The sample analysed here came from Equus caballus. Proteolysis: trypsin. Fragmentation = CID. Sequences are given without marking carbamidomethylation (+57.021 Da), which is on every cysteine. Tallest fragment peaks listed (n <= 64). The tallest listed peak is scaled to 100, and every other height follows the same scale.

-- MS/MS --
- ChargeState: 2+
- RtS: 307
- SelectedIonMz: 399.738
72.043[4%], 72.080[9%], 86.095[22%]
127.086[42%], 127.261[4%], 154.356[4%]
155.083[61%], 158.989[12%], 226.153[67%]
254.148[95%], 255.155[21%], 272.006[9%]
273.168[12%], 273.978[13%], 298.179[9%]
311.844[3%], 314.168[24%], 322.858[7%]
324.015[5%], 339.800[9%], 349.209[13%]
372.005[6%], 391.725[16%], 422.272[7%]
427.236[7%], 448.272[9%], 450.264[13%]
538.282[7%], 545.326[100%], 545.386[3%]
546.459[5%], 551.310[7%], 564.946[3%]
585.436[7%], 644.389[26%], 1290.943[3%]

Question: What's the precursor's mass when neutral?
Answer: 797.461 Da, i.e. (m/z − 1.00728) × 2.

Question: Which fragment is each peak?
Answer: y3 +TTK (349.209) | y4 +V (448.272) | y5 +P (545.326) | y5^2 (273.168) | y6 +V (644.389) | b2 +GP (155.083) | b3 +V (254.148) | b5 +PV (450.264) | b6 +T (551.310) | a2 (127.086) | a3 (226.153) | a5 (422.272) | V immonium (72.080)

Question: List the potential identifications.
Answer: {"GPVPVTTK": "strong"}